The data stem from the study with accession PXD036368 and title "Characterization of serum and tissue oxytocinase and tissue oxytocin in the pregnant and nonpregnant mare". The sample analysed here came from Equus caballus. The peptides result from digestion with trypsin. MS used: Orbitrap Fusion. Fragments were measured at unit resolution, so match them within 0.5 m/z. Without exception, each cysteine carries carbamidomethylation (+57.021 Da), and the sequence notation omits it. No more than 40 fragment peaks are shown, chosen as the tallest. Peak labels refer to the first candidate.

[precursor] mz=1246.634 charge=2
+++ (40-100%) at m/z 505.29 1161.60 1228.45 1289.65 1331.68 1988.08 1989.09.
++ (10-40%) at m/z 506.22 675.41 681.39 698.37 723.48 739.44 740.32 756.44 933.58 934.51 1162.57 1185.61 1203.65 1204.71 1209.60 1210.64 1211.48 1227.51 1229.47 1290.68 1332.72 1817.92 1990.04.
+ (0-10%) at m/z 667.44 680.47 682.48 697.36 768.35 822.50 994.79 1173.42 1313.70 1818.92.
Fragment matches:
ion	m/z
y4	505.29
y6	675.41
y7	822.50
y10	1161.60
y11	1289.65
b11	1203.65
b12	1331.68
b16	1817.92
b18	1988.08
b11-H2O	1185.61
b12-H2O	1313.70
y4 iso1	506.22
y10 iso1	1162.57
b11 iso1	1204.71
y11 iso1	1290.68
b12 iso1	1332.72
b16 iso1	1818.92
b18 iso1	1989.09
Peptide call: ATLVLDSLQDFQPELFGLPPYE
Certainty: low
Neutral mass: 2491.253 Da